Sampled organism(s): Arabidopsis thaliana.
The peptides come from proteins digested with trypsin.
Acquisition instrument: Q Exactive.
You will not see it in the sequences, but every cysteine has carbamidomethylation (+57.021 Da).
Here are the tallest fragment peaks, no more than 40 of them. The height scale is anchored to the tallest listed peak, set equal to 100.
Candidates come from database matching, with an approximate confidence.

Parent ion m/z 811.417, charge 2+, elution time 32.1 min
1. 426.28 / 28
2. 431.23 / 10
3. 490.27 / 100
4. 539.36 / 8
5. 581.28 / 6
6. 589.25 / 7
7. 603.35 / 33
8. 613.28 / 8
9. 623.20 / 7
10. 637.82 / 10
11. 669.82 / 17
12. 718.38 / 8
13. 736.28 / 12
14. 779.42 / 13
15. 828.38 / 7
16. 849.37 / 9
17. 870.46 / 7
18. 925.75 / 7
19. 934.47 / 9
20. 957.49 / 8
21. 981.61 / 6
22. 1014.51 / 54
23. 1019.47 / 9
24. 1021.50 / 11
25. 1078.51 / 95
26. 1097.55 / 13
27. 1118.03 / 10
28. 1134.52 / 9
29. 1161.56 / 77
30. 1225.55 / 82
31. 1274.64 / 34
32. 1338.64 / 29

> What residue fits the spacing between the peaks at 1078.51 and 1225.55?
Gap: 147.04 | Match: methionine (M) with oxidation | Residue mass: 147.04

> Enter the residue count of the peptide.
15 residues long.

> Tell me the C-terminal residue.
K, that is, lysine.

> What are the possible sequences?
{"VAIIM(ox)GSDTDLPVM(ox)K": "99%"}

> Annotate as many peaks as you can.
y4-CH4SO+ = 426.28; internal IIM(ox)G = 431.23; y4+ = 490.27; y5-CH4SO+ = 539.36; y5+ = 603.35; y11++ = 613.28; y12-CH4SO++ = 637.82; y12++ = 669.82; y6+ = 718.38; prec-CH4SO++ = 779.42; y8-CH4SO+ = 870.46; y8+ = 934.47; y9-CH4SO+ = 957.49; y10-CH4SO+ = 1014.51; b10+ = 1019.47; y9+ = 1021.50; y10+ = 1078.51; y11+ = 1225.55; y12-CH4SO+ = 1274.64; y12+ = 1338.64

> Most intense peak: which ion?
The ion y4+ accounts for m/z 490.27: the last 4 residues (PVMK), charge 1+.